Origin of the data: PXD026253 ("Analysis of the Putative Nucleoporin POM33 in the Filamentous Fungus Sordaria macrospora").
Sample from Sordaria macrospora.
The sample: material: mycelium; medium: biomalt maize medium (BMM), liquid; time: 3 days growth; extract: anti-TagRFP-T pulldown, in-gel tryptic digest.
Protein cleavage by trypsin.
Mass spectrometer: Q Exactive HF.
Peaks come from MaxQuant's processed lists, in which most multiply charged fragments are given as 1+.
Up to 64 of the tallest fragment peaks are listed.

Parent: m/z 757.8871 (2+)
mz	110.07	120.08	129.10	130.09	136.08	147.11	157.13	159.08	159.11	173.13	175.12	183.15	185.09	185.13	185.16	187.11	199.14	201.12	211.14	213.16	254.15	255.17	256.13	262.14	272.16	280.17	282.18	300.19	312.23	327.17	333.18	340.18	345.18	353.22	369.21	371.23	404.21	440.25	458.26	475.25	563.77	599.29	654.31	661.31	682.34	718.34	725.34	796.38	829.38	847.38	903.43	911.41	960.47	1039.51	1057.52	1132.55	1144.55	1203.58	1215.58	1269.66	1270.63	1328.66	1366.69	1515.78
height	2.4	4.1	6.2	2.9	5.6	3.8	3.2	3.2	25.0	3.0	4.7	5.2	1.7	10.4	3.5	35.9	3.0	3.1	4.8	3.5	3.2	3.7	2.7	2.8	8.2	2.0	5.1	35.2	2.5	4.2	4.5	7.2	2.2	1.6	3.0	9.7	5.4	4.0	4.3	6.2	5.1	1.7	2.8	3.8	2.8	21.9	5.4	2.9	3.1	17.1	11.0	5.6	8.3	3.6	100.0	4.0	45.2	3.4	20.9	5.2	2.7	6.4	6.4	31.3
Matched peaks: y1-H2O = 129.10; y1-NH3 = 130.09; y1 = 147.11; internal LA-CO = 157.13; internal AS = 159.08; a2 = 159.11; internal PL-CO = 183.15; internal SP = 185.09; internal LA = 185.13; internal VL-CO = 185.16; b2 = 187.11; internal PL = 211.14; internal VL = 213.16; internal LAS-H2O = 254.15; internal ASP = 256.13; y2 = 262.14; internal LAS = 272.16; b3-H2O = 282.18; b3 = 300.19; y3 = 333.18; internal PLE = 340.18; b4-H2O = 353.22; internal LASP = 369.21; b4 = 371.23; y4 = 404.21; b5-H2O = 440.25; b5 = 458.26; y5 = 475.25; y12-H2O 2+ = 563.77; y13-H2O 2+ = 599.29; y7 = 661.31; y8 = 718.34; y9-H2O = 829.38; y9 = 847.38; y10 = 960.47; y11-H2O = 1039.51; y11 = 1057.52; y12 = 1144.55; y13 = 1215.58; y14 = 1328.66
Possible sequences: {"SVLASPLEGGEAAADK": 0.99}
Modifications: none
Formula: C64H107N17O25
Calculated monoisotopic mass: 1513.7624 Da
Precursor mass error: -1.8 ppm
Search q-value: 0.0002
Species: Sordaria macrospora
Precursor neutral mass: 1513.760 Da
Residues whose order the peaks leave open: S1-V2, G10-E11